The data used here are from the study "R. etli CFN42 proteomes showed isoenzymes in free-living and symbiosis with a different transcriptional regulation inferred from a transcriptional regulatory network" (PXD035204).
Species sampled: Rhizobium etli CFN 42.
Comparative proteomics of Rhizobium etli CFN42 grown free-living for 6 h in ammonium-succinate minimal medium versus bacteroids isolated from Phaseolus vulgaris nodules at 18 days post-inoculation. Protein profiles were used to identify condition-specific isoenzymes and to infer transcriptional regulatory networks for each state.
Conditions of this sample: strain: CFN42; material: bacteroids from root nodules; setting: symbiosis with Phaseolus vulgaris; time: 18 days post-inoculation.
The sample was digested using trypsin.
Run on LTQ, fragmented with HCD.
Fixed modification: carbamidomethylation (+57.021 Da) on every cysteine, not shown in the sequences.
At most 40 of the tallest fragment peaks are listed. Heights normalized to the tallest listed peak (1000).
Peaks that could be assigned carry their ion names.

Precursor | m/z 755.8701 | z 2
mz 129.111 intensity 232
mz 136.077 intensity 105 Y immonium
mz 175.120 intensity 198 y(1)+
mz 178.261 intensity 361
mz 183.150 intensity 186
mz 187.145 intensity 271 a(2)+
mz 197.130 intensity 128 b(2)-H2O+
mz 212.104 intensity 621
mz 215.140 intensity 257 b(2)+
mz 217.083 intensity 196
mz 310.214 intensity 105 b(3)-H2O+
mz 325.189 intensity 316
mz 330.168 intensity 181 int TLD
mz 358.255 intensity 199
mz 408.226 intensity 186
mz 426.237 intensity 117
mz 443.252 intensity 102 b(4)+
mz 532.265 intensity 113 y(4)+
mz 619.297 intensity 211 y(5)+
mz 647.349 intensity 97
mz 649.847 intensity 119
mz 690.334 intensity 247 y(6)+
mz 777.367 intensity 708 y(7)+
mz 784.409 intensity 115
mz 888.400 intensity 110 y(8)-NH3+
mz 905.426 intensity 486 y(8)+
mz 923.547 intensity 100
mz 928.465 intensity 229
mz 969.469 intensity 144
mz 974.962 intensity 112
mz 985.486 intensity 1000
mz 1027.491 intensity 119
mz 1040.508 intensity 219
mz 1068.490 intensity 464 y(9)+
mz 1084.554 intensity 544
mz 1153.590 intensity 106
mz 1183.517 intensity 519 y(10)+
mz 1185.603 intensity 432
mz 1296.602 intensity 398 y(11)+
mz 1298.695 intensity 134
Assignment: ITLDYQSASGWNR, secure
Mods: none
Molecular formula: C66H99N19O22
Calculated monoisotopic mass: 1509.7212 Da
Mass error: +2.9 ppm
Backbone bonds with an ion: 9 of 12
From protein: Hypothetical conserved protein (RHE_CH02331, Q2K7S5)
Location: 114-126
Species: Rhizobium etli
Order taken from the database: I1-T2, G10-N12